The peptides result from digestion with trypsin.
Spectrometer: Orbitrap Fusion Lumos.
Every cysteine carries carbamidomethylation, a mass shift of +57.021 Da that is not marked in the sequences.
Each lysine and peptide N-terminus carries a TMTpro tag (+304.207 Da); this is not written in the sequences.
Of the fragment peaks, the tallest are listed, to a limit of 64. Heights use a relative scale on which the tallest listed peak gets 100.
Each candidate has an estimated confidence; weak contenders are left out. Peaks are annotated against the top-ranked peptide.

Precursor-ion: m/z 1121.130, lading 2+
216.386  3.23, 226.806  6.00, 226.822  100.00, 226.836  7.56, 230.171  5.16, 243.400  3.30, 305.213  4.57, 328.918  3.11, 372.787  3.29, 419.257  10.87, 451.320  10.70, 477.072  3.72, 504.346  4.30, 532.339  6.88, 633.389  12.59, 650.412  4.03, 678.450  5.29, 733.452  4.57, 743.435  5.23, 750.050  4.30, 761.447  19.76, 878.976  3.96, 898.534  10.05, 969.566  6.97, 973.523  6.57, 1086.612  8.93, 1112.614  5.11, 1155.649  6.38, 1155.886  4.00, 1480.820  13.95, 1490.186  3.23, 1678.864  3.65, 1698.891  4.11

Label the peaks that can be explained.
305.213 = cleaved tag; 419.257 = b1; 451.320 = y1; 504.346 = a2; 532.339 = b2; 633.389 = b3; 678.450 = y3; 733.452 = a4; 743.435 = b4-H2O; 761.447 = b4; 898.534 = y5; 969.566 = y6; 973.523 = b6; 1086.612 = b7; 1112.614 = p-NH3(2+); 1155.649 = y7; 1480.820 = y10

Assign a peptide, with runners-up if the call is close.
NITQPDLWAGYNLK 0.99

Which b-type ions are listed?
b1, b2, b3, b4, b6 and b7.

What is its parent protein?
D-Ala-D-Ala carboxypeptidase 3 (S13) family (dacB, Q6MIC0), residues 219 to 232.

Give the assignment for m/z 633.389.
The m/z 633.389 peak is b3, meaning the first 3 residues (NIT), charge 1+.